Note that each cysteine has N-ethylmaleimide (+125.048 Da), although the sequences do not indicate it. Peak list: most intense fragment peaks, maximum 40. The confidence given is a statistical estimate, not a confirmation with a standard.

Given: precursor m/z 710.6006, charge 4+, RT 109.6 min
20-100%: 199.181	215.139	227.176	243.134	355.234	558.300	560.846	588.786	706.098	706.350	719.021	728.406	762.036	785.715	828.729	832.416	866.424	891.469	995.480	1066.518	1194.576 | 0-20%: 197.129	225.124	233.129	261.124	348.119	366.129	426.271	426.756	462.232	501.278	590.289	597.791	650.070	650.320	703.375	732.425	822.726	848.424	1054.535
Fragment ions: y21+++ (828.729), y22+++ (866.424), y20+++ (785.715), a2+ (215.139), precursor-NH3++++ (706.350), b2+ (243.134), precursor-H2O++++ (706.098), y19+++ (762.036), internal LL-CO (199.181), internal LQL (355.234), y18+++ (719.021), internal LL (227.176), y22++++ isotope (650.320), y7++ (426.756), y22++++ (650.070), b2-H2O+ (225.124), y14++ (848.424)
Suggested sequence: ELLEAESRTDQEEADRDSHLQLVR
ID confidence: 0.90
Close rivals: none
Formula: C116H191N37O46
Monoisotopic mass: 2838.3744 Da
Precursor error: -0.4 ppm
Backbone bonds with an ion: 7 of 23
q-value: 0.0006
Neutral mass: 2838.373 Da
Residues the ladder does not order: E1-L2, S7-D10, Q11-D17, S18-R24

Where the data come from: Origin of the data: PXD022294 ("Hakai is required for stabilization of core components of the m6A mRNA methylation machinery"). In terms of species, the sample is from Drosophila melanogaster. Recorded for this sample: strain: S2R+; material: cells; genotype: control knockdown (lacZ dsRNA). Protease: trypsin. The instrument was Q Exactive Plus, and the fragmentation method was HCD.